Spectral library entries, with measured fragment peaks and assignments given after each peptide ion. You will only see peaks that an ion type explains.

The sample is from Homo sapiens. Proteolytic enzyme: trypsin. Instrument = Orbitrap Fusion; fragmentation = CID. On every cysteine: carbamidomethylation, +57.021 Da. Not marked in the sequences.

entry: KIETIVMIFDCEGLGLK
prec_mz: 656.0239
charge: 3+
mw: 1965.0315
masses: [317.222, 408.241, 464.785, 487.330, 519.755, 538.322, 576.298, 684.436, 815.475, 825.425, 853.937, 854.440, 891.431, 901.473, 910.480, 928.559, 1038.504]
heights: [16, 9, 36, 13, 33, 19, 8, 11, 23, 21, 8, 13, 32, 21, 100, 21, 33]
annotation: ["y3", "b7^2", "b8^2", "y5", "y9^2", "b9^2", "y10^2", "b6", "b7", "b14^2", "b15^2", "b15^2+i", "y8", "b16-18^2", "b16^2", "b8", "y9"]
Confidence in the match: almost certain